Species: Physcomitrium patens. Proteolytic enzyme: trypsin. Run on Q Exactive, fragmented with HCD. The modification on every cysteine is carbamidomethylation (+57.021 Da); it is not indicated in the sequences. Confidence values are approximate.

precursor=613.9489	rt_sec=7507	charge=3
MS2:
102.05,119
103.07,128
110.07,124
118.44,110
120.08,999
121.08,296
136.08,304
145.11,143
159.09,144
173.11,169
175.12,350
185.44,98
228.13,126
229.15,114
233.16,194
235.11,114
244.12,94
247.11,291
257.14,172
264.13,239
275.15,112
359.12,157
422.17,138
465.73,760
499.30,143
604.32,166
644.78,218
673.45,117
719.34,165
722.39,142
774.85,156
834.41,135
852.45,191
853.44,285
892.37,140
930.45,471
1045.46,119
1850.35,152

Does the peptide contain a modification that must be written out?
Nope.

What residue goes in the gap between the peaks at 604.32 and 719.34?
The residue matching the gap of 115.02 is aspartate (D), residue mass 115.03.

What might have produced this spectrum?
{"QYFLNEDPNDWKDR": 0.99}

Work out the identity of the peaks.
immonium E at 102.05; immonium F at 120.08; immonium Y at 136.08; immonium W at 159.09; y1 at 175.12; internal LN at 228.13; a2 at 264.13; internal NED at 359.12; b3-NH3 at 422.17; y7^2 at 465.73; y4 at 604.32; y10^2 at 644.78; y5 at 719.34; y12^2 at 774.85; b7-H2O at 892.37; y7 at 930.45; y8 at 1045.46

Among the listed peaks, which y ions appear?
y1, y4, y5, y7, y8, y10 and y12.